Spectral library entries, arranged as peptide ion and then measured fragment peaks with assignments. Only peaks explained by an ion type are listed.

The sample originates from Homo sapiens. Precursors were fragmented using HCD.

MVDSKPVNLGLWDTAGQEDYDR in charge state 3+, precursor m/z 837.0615
136.075 (10.9) = immonium Y
159.092 (100.0) = immonium W
175.119 (52.2) = y1+
203.121 (73.2) = a2+
216.134 (7.5) = int. SK
231.116 (13.2) = b2+
272.175 (19.0) = int. LW-CO
300.171 (9.4) = int. LW
311.171 (6.2) = int. PVN
346.142 (8.9) = b3+
424.256 (5.9) = int. PVNL
433.172 (9.1) = b4+
436.181 (9.4) = y3-NH3+
453.210 (32.8) = y3+
521.270 (9.9) = b10++
561.269 (9.0) = b5+
568.234 (15.6) = y4+
594.359 (8.0) = int. PVNLGL
697.280 (21.6) = y5+
808.303 (9.5) = y6-NH3+
825.332 (13.2) = y6+
865.326 (10.1) = y7-NH3+
882.356 (71.0) = y7+
953.396 (36.7) = y8+
1041.527 (10.9) = b10+
1054.443 (58.3) = y9+
1151.445 (9.9) = y10-H2O+
1152.431 (8.8) = y10-NH3+
1154.605 (19.3) = b11+
1169.466 (54.5) = y10+
1355.546 (38.4) = y11+
Assignment confidence: firm, 99%

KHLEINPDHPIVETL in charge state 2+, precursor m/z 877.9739
102.055 (9.6) = immonium E
110.071 (100.0) = immonium H
132.101 (16.0) = y1+
183.149 (39.1) = int. PI-CO
211.143 (50.1) = int. PI
215.139 (21.0) = y2-H2O+
223.155 (21.4) = int. HL-CO
233.149 (31.2) = y2+
248.150 (16.8) = b2-H2O+
249.134 (9.7) = b2-NH3+
251.149 (59.0) = int. HL
266.161 (67.4) = b2+
310.212 (31.7) = int. PIV
361.235 (9.9) = b3-H2O+
379.243 (42.6) = b3+
439.255 (30.8) = int. PIVE
493.279 (10.1) = int. HLEI
508.285 (19.3) = b4+
542.780 (36.2) = b9++
591.306 (30.6) = b10++
621.372 (36.3) = b5+
647.848 (68.4) = b11++
671.396 (48.8) = y6+
697.381 (60.5) = b12++
735.416 (36.5) = b6+
761.901 (45.6) = b13++
790.441 (23.5) = y7-H2O+
803.412 (40.9) = b14-H2O++
808.447 (21.7) = y7+
813.928 (23.9) = y14++
947.492 (30.0) = b8+
1020.528 (40.0) = y9+
1056.556 (16.2) = a9+
1084.551 (90.3) = b9+
1134.571 (26.5) = y10+
1247.655 (9.4) = y11+
1358.699 (15.9) = y12-H2O+
1376.700 (21.1) = y12+
1489.790 (37.5) = y13+
Assignment confidence: firm, 99%